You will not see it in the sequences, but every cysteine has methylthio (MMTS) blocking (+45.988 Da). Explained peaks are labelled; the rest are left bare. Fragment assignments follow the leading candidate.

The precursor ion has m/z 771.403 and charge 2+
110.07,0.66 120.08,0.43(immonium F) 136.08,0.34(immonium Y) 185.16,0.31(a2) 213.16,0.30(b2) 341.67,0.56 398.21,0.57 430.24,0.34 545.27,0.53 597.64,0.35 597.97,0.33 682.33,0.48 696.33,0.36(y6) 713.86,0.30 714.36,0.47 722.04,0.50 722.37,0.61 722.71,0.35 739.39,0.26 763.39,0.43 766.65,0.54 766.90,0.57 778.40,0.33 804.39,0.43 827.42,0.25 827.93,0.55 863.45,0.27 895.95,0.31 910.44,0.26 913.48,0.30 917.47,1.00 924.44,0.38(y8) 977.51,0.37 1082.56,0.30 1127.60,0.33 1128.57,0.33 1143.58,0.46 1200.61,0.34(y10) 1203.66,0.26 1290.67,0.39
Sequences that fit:
  LVEYLDIGFDTTR, strong, 90%
Mods: none
Explained intensity: 15%
Bond coverage: 4 of 12
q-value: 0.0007
Order not shown by the fragments: L1-V2, Y4-L5, D6-I7, G8-R13

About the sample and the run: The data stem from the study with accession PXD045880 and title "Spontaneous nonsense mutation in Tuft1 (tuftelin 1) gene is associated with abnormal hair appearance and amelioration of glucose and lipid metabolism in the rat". The sample was sourced from Rattus norvegicus. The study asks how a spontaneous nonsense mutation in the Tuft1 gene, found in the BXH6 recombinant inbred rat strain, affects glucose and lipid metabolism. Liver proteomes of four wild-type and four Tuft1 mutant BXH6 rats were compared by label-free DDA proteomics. Sample conditions: strain: BXH6 recombinant inbred; material: liver; genotype: Tuft1 nonsense mutant. The digest was prepared with trypsin. The mass spectrometer used was Orbitrap Exploris 480, with HCD as the fragmentation method.